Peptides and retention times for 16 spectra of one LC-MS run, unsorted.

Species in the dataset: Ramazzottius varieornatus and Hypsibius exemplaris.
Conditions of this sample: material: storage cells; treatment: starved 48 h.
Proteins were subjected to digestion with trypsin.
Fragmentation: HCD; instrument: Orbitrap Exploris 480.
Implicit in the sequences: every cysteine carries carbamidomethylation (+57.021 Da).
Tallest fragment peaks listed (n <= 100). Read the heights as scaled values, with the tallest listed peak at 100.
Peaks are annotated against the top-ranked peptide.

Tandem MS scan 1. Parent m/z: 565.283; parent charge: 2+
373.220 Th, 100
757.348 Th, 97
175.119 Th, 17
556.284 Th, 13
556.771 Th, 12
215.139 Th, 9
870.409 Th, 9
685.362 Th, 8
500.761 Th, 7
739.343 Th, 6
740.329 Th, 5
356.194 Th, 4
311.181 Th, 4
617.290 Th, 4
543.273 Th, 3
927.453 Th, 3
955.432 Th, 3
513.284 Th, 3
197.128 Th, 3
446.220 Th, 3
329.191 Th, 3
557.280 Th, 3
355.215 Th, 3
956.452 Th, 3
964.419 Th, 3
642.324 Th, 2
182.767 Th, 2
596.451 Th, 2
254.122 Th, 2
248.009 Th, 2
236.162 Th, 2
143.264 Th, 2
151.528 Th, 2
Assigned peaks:
m/z 175.119: y1 +R
m/z 373.220: y3 +PT
m/z 617.290: y5 +ED
m/z 500.761: y8^2+ +INR
m/z 513.284: b4
m/z 642.324: b5 +E
m/z 757.348: b6 +D
m/z 356.194: y3-NH3
m/z 870.409: y7-NH3
m/z 739.343: b6-H2O
m/z 740.329: b6-NH3
m/z 215.139: a2
m/z 556.284: prec-H2O^2+
m/z 556.771: prec-NH3^2+
Putative peptide: EINREDPTR
How sure: very high, 99%
Next best: none
Elution time: 17.3 minutes

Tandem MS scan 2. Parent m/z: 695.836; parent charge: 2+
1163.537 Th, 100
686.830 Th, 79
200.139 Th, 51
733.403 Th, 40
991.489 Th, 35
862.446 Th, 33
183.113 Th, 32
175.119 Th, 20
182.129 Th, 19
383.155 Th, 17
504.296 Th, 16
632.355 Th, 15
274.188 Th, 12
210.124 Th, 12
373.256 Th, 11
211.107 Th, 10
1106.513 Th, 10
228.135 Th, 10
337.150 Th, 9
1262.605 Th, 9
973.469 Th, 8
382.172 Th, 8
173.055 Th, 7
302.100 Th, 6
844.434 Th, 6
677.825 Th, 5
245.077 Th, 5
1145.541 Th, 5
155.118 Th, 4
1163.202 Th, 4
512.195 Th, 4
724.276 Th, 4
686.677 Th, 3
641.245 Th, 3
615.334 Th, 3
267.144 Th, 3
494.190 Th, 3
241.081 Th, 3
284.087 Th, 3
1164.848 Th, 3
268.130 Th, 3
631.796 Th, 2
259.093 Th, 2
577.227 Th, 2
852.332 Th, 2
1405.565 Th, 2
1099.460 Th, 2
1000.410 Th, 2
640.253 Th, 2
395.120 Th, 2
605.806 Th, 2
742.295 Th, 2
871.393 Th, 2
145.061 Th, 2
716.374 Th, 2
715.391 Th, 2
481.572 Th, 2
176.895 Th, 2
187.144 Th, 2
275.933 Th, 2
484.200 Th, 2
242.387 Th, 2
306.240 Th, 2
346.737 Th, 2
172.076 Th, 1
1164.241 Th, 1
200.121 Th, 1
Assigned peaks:
m/z 175.119: y1 +R
m/z 274.188: y2 +V
m/z 373.256: y3 +V
m/z 504.296: y4 +M
m/z 632.355: y5 +Q
m/z 733.403: y6 +T
m/z 862.446: y7 +E
m/z 991.489: y8 +E
m/z 1106.513: y9 +D
m/z 1163.537: y10 +G
m/z 1262.605: y11 +V
m/z 228.135: b2 +QV
m/z 615.334: y5-NH3
m/z 715.391: y6-H2O
m/z 716.374: y6-NH3
m/z 844.434: y7-H2O
m/z 973.469: y8-H2O
m/z 210.124: b2-H2O
m/z 211.107: b2-NH3
m/z 267.144: b3-H2O
m/z 268.130: b3-NH3
m/z 382.172: b4-H2O
m/z 383.155: b4-NH3
m/z 512.195: b5-NH3
m/z 640.253: b6-H2O
m/z 641.245: b6-NH3
m/z 742.295: b7-NH3
m/z 1000.410: b9-H2O
m/z 200.139: a2
m/z 686.830: prec-H2O^2+
m/z 145.061: internal-GD-CO
m/z 173.055: internal-GD
m/z 241.081: internal-EE-H2O
m/z 245.077: internal-DE
m/z 259.093: internal-EE
m/z 284.087: internal-GDE-H2O
m/z 302.100: internal-GDE
Putative peptide: QVGDEETQMVVR
How sure: very high, 99%
Next best: none
Elution time: 53.0 minutes

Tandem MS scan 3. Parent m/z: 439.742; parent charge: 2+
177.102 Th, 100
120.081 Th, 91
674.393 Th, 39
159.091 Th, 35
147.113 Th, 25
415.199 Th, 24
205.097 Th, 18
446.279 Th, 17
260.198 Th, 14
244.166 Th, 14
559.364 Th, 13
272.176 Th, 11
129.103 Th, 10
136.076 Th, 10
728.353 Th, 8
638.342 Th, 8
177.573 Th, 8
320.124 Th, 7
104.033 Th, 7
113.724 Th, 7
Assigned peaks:
m/z 147.113: y1 +K
m/z 260.198: y2 +I
m/z 446.279: y3 +W
m/z 559.364: y4 +I
m/z 674.393: y5 +D
m/z 205.097: b2 +GF
m/z 320.124: b3 +D
m/z 129.103: y1-H2O
m/z 415.199: b4-H2O
m/z 177.102: a2
m/z 120.081: F immonium
m/z 159.091: W immonium
Putative peptide: GFDIWIK
How sure: very high, 99%
Next best: none
Elution time: 91.8 minutes

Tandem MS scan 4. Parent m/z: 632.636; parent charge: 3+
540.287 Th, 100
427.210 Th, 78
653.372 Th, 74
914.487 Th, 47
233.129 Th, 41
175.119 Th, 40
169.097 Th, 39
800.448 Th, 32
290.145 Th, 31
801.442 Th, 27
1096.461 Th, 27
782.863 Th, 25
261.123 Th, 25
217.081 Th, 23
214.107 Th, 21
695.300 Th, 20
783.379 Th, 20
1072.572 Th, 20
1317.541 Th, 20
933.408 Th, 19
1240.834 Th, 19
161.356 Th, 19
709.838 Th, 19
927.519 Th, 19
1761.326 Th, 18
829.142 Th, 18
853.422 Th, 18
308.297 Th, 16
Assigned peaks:
m/z 175.119: y1 +R
m/z 290.145: y2 +D
m/z 427.210: y3 +H
m/z 214.107: y3^2+
m/z 540.287: y4 +I
m/z 653.372: y5 +L
m/z 800.448: y6 +F
m/z 914.487: y7 +N
m/z 1072.572: y9 +SA
m/z 782.863: y13^2+
m/z 261.123: b2 +YP
m/z 695.300: b6
m/z 1096.461: b10
m/z 233.129: a2
m/z 169.097: internal-PA
m/z 217.081: internal-SE
Putative peptide: YPAFSEESANFLIHDR
How sure: very high, 99%
Next best: none
Elution time: 88.1 minutes

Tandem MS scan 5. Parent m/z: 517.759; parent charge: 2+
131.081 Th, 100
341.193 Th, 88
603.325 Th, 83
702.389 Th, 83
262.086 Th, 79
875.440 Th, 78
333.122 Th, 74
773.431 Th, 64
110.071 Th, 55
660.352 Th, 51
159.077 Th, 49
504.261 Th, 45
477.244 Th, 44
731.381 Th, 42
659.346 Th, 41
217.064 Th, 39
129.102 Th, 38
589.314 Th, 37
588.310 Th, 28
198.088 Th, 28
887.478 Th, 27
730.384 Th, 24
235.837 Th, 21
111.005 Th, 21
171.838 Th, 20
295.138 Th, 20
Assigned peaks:
m/z 341.193: y3 +HGK
m/z 504.261: y4 +Y
m/z 603.325: y5 +V
m/z 702.389: y6 +V
m/z 773.431: y7 +A
m/z 887.478: y8 +N
m/z 262.086: b2 +M(ox)N
m/z 333.122: b3 +A
m/z 129.102: y1-H2O
m/z 198.088: b2-CH4SO
m/z 110.071: H immonium
Putative peptide: M(ox)NAVVYHGK
How sure: very high, 99%
Next best: none
Elution time: 16.6 minutes

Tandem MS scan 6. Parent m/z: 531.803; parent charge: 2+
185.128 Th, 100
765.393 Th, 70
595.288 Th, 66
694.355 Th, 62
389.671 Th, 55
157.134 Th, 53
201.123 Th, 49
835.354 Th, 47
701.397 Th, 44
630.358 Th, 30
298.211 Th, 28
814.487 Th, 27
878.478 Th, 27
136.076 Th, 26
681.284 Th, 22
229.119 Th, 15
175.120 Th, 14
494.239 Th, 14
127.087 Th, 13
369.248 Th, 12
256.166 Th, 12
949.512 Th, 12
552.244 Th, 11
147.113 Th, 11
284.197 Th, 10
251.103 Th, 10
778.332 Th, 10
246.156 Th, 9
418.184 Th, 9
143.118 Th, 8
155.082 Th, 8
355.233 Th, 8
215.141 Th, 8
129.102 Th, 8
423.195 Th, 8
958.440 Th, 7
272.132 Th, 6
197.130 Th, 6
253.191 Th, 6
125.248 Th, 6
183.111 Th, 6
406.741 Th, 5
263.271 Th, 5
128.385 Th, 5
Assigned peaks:
m/z 175.120: y1 +R
m/z 246.156: y2 +A
m/z 494.239: y4 +TM(ox)
m/z 595.288: y5 +T
m/z 694.355: y6 +V
m/z 765.393: y7 +A
m/z 878.478: y8 +L
m/z 949.512: y9 +A
m/z 185.128: b2 +LA
m/z 298.211: b3 +L
m/z 369.248: b4 +A
m/z 630.358: y6-CH4SO
m/z 701.397: y7-CH4SO
m/z 157.134: a2
m/z 183.111: internal-VT-H2O
m/z 201.123: internal-VT
m/z 256.166: internal-ALA
m/z 284.197: internal-LAV
m/z 355.233: internal-ALAV
Putative peptide: LALAVTTM(ox)AR
How sure: very high, 99%
Next best: none
Elution time: 53.5 minutes

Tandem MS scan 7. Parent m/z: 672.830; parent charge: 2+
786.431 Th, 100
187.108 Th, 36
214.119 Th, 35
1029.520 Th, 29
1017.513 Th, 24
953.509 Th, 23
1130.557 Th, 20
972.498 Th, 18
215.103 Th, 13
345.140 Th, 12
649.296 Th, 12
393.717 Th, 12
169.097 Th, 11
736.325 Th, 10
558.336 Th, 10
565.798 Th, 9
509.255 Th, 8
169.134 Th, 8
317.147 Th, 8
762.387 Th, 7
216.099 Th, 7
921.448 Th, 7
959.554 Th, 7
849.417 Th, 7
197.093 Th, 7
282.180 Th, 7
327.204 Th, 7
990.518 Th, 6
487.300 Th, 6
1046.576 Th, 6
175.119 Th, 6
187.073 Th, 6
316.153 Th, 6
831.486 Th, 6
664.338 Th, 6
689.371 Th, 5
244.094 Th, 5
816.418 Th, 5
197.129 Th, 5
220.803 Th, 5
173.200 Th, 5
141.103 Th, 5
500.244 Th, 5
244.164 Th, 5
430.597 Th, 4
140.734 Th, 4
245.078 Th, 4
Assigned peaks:
m/z 175.119: y1 +R
m/z 487.300: y4 +ALQ
m/z 558.336: y5 +A
m/z 689.371: y6 +M
m/z 786.431: y7 +P
m/z 393.717: y7^2+
m/z 972.498: y9 +GE
m/z 1029.520: y10 +G
m/z 1130.557: y11 +T
m/z 215.103: b2 +DV
m/z 316.153: b3 +T
m/z 197.093: b2-H2O
m/z 187.108: a2
m/z 187.073: internal-GE
m/z 216.099: internal-TGG
m/z 244.094: internal-GGE
m/z 345.140: internal-TGGE
Putative peptide: DVTGGEPMAALQR
How sure: very high, 99%
Next best: none
Elution time: 68.0 minutes

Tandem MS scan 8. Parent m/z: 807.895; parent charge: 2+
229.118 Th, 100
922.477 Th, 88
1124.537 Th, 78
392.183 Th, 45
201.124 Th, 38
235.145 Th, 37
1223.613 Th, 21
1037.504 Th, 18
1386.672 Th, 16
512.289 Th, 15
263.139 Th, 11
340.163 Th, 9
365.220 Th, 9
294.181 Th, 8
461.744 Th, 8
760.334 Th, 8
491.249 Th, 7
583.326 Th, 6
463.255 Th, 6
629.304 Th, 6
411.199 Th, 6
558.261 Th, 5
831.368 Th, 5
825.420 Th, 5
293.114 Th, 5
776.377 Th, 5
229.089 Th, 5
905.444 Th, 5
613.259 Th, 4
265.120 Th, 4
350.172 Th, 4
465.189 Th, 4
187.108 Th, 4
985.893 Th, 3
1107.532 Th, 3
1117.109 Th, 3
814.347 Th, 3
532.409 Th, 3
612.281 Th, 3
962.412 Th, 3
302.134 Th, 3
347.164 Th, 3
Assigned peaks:
m/z 294.181: y2 +FK
m/z 365.220: y3 +A
m/z 512.289: y4 +F
m/z 583.326: y5 +A
m/z 825.420: y7 +NQ
m/z 922.477: y8 +P
m/z 461.744: y8^2+
m/z 1037.504: y9 +D
m/z 1124.537: y10 +S
m/z 1223.613: y11 +V
m/z 1386.672: y12 +Y
m/z 229.118: b2 +VE
m/z 392.183: b3 +Y
m/z 491.249: b4 +V
m/z 905.444: y8-NH3
m/z 201.124: a2
m/z 463.255: a4
m/z 187.108: internal-VS
m/z 235.145: internal-YV-CO
m/z 263.139: internal-YV
m/z 265.120: internal-EY-CO
m/z 293.114: internal-EY
m/z 302.134: internal-VSD
m/z 340.163: internal-PNQ
m/z 350.172: internal-YVS
m/z 411.199: internal-PNQA
m/z 629.304: internal-PNQAFA
Putative peptide: VEYVSDPNQAFAFK
How sure: very high, 99%
Next best: none
Elution time: 83.5 minutes

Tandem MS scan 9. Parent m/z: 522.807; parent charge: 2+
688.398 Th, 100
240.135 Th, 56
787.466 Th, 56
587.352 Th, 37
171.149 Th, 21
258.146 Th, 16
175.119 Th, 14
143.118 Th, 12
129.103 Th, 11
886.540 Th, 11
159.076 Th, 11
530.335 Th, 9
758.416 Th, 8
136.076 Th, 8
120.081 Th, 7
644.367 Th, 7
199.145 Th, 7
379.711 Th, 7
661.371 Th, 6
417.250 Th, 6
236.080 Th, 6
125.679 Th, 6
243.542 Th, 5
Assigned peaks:
m/z 175.119: y1 +R
m/z 417.250: y3 +LE
m/z 530.335: y4 +L
m/z 587.352: y5 +G
m/z 688.398: y6 +T
m/z 787.466: y7 +V
m/z 886.540: y8 +V
m/z 159.076: b2 +GT
m/z 258.146: b3 +V
m/z 240.135: b3-H2O
m/z 171.149: internal-VV-CO
m/z 199.145: internal-VV
Putative peptide: GTVVTGLLER
How sure: very high, 99%
Next best: none
Elution time: 69.4 minutes

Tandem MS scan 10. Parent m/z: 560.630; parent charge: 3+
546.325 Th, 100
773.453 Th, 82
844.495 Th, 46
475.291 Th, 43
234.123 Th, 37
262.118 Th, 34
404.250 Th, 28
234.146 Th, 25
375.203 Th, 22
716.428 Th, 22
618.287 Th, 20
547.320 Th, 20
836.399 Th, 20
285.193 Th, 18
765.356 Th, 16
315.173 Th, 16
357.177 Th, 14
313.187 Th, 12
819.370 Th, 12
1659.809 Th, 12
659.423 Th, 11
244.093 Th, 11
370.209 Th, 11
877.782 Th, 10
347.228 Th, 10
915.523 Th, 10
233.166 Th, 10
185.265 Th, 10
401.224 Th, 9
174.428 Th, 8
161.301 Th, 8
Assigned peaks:
m/z 234.146: y2 +SK
m/z 347.228: y3 +I
m/z 404.250: y4 +G
m/z 475.291: y5 +A
m/z 546.325: y6 +A
m/z 716.428: y8 +GI
m/z 773.453: y9 +G
m/z 844.495: y10 +A
m/z 915.523: y11 +A
m/z 262.118: b2 +NF
m/z 375.203: b3 +L
m/z 618.287: b5 +QD
m/z 765.356: b6 +F
m/z 836.399: b7 +A
m/z 819.370: b7-NH3
m/z 234.123: a2
m/z 244.093: internal-QD
m/z 313.187: internal-GIAA
m/z 357.177: internal-LQD
Putative peptide: NFLQDFAAGGIAAGISK
How sure: very high, 99%
Next best: none
Elution time: 114.2 minutes

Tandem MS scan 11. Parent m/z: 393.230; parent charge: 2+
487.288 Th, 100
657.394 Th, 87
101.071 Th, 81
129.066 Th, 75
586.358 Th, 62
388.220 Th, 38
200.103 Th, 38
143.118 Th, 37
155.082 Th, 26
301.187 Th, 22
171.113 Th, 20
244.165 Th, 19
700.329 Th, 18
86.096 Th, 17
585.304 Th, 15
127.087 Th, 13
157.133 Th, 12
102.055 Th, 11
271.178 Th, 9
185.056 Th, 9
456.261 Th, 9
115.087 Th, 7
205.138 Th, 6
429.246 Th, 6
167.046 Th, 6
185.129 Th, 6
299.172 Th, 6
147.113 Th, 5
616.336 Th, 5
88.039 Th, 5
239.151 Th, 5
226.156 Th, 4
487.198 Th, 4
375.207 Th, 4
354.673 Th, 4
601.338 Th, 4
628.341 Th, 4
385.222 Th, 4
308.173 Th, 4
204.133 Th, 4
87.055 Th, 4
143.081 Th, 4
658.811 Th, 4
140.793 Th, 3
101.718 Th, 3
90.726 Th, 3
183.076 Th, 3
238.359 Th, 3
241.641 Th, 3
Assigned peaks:
m/z 147.113: y1 +K
m/z 244.165: y2 +P
m/z 301.187: y3 +G
m/z 388.220: y4 +S
m/z 487.288: y5 +V
m/z 586.358: y6 +V
m/z 657.394: y7 +A
m/z 129.066: b2 +GA
m/z 200.103: b3 +A
m/z 299.172: b4 +V
m/z 226.156: y2-H2O
m/z 101.071: a2
m/z 271.178: a4
m/z 115.087: internal-AA-CO
m/z 127.087: internal-GP-CO
m/z 143.081: internal-AA
m/z 143.118: internal-AV-CO
m/z 155.082: internal-GP
m/z 171.113: internal-AV
Putative peptide: GAAVVSGPK
How sure: very high, 99%
Next best: none
Elution time: 20.7 minutes

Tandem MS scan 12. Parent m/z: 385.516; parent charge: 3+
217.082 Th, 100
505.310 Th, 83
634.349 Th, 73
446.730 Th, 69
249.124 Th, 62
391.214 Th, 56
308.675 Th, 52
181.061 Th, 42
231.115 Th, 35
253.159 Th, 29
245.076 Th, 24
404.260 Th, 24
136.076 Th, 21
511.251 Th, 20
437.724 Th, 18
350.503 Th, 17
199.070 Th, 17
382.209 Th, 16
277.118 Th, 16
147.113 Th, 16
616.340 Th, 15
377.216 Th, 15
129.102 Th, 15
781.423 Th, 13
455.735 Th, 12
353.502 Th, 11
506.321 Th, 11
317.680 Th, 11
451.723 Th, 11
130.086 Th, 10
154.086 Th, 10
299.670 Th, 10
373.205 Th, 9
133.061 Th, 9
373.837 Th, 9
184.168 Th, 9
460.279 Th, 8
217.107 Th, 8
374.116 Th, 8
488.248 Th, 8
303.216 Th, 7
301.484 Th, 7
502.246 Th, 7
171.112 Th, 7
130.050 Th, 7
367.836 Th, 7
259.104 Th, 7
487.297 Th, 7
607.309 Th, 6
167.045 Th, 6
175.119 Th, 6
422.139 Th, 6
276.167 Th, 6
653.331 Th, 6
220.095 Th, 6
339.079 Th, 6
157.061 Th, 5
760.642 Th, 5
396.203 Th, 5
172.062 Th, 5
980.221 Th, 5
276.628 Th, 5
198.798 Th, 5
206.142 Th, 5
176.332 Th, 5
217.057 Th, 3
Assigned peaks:
m/z 147.113: y1 +K
m/z 303.216: y2 +R
m/z 404.260: y3 +T
m/z 505.310: y4 +T
m/z 253.159: y4^2+
m/z 634.349: y5 +E
m/z 317.680: y5^2+
m/z 781.423: y6 +F
m/z 391.214: y6^2+
m/z 455.735: y7^2+ +E
m/z 245.076: b2 +DE
m/z 374.116: b3 +E
m/z 129.102: y1-H2O
m/z 130.086: y1-NH3
m/z 487.297: y4-H2O
m/z 616.340: y5-H2O
m/z 308.675: y5-H2O^2+
m/z 382.209: y6-H2O^2+
m/z 446.730: y7-H2O^2+
m/z 511.251: y8-H2O^2+
m/z 217.082: a2
m/z 249.124: internal-EF-CO
m/z 277.118: internal-EF
m/z 488.248: internal-ETTR
Putative peptide: DEEFETTRK
How sure: very high, 99%
Next best: none
Elution time: 24.5 minutes

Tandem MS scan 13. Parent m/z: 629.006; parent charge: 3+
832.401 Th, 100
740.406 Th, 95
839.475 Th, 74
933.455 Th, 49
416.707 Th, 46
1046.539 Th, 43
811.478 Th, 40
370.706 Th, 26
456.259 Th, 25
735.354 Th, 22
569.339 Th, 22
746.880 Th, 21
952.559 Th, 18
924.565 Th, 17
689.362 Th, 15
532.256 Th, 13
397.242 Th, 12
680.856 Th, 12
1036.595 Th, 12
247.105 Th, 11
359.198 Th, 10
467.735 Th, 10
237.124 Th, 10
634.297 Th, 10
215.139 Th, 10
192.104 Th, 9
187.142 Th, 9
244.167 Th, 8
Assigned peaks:
m/z 735.354: y6
m/z 832.401: y7 +P
m/z 416.707: y7^2+
m/z 933.455: y8 +T
m/z 1046.539: y9 +I
m/z 456.259: b4
m/z 569.339: b5 +I
m/z 740.406: b7 +NG
m/z 370.706: b7^2+
m/z 839.475: b8 +V
m/z 952.559: b9 +I
m/z 811.478: a8
m/z 924.565: a9
m/z 215.139: internal-IT
Putative peptide: RADIINGVITPTEQETK
How sure: very high, 99%
Next best: none
Elution time: 61.3 minutes

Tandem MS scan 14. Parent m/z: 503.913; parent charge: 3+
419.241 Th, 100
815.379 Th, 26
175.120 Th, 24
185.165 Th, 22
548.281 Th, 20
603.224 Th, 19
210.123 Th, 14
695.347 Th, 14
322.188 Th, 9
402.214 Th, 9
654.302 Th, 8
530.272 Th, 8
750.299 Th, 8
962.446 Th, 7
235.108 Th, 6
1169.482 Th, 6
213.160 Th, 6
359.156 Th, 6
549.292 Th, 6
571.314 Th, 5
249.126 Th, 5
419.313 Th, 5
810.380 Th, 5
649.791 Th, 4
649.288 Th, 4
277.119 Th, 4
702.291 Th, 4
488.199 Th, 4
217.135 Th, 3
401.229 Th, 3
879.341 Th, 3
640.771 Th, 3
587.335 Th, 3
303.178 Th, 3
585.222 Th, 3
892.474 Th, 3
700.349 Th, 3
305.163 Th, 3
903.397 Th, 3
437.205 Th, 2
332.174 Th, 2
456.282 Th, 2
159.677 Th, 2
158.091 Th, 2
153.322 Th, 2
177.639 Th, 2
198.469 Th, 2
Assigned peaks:
m/z 175.120: y1 +R
m/z 322.188: y2 +F
m/z 419.241: y3 +P
m/z 210.123: y3^2+
m/z 548.281: y4 +E
m/z 695.347: y5 +F
m/z 810.380: y6 +D
m/z 1169.482: y9 +DDE
m/z 649.288: y10^2+ +K
m/z 213.160: b2 +LV
m/z 456.282: b4 +KD
m/z 571.314: b5 +D
m/z 700.349: b6 +E
m/z 815.379: b7 +D
m/z 962.446: b8 +F
m/z 158.091: y1-NH3
m/z 305.163: y2-NH3
m/z 401.229: y3-H2O
m/z 402.214: y3-NH3
m/z 530.272: y4-H2O
m/z 640.771: y10-NH3^2+
m/z 185.165: a2
m/z 249.126: internal-FE-CO
m/z 277.119: internal-FE
m/z 359.156: internal-KDD
m/z 488.199: internal-KDDE
m/z 649.791: y10^2+ M+1
Putative peptide: LVKDDEDFEPFR
How sure: very high, 99%
Next best: none
Elution time: 68.3 minutes

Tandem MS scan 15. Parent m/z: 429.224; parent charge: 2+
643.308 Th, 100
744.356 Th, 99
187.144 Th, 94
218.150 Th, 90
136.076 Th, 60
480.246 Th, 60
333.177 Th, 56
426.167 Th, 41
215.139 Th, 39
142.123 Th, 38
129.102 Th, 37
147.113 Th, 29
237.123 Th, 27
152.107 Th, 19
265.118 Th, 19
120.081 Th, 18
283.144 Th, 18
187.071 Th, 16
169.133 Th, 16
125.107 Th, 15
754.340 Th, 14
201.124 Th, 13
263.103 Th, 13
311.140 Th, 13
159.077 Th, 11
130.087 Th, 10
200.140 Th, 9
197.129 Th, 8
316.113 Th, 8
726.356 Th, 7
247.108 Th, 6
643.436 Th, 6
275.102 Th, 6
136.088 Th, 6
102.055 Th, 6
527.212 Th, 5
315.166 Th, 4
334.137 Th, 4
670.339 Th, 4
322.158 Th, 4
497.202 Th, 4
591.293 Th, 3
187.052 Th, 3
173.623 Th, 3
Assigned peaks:
m/z 147.113: y1 +K
m/z 218.150: y2 +A
m/z 333.177: y3 +D
m/z 480.246: y4 +F
m/z 643.308: y5 +Y
m/z 322.158: y5^2+
m/z 744.356: y6 +T
m/z 215.139: b2 +LT
m/z 129.102: y1-H2O
m/z 130.087: y1-NH3
m/z 200.140: y2-H2O
m/z 201.124: y2-NH3
m/z 315.166: y3-H2O
m/z 197.129: b2-H2O
m/z 187.144: a2
m/z 159.077: internal-DA-CO
m/z 187.071: internal-DA
m/z 237.123: internal-TY-CO
m/z 247.108: internal-TY-H2O
m/z 263.103: internal-FD
m/z 265.118: internal-TY
m/z 283.144: internal-YF-CO
m/z 311.140: internal-YF
m/z 334.137: internal-FDA
m/z 426.167: internal-YFD
m/z 497.202: internal-YFDA
m/z 527.212: internal-TYFD
m/z 120.081: F immonium
m/z 136.076: Y immonium
Putative peptide: LTYFDAK
How sure: very high, 99%
Next best: none
Elution time: 54.2 minutes

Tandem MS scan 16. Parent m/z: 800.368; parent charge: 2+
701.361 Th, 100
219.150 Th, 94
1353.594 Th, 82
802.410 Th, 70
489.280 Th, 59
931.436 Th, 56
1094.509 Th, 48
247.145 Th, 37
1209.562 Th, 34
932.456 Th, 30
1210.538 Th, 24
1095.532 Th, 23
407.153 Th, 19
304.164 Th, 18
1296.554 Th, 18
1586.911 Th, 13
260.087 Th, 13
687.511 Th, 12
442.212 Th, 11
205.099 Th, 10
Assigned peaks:
m/z 489.280: y5
m/z 701.361: y7 +PD
m/z 802.410: y8 +T
m/z 931.436: y9 +E
m/z 1094.509: y10 +Y
m/z 1209.562: y11 +D
m/z 1296.554: y12 +S
m/z 1353.594: y13 +G
m/z 247.145: b2 +VF
m/z 304.164: b3 +G
m/z 219.150: a2
m/z 205.099: internal-FG
m/z 260.087: internal-GSD
Putative peptide: VFGSDYETPDGTGVR
How sure: very high, 99%
Next best: none
Elution time: 65.5 minutes